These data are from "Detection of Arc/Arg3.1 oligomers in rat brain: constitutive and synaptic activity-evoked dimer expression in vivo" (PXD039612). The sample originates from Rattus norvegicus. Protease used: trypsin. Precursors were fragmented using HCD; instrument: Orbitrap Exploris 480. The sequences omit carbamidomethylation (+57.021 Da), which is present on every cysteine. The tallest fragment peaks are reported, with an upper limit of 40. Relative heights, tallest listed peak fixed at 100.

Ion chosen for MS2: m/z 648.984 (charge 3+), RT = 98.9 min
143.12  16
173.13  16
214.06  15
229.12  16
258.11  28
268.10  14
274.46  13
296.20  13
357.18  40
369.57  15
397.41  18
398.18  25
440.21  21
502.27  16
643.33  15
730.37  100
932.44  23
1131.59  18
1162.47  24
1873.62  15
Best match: AGEVITVLDDSDPNWWK, 90%
Mods: none; Share of listed intensity explained: 55%; Cleavages seen: 5 of 16
Peak identities: internal EV at 229.12 | b(3) at 258.11 | b(4) at 357.18 | internal PNW at 398.18 | y(5) at 730.37 | y(7) at 932.44 | y(9) at 1162.47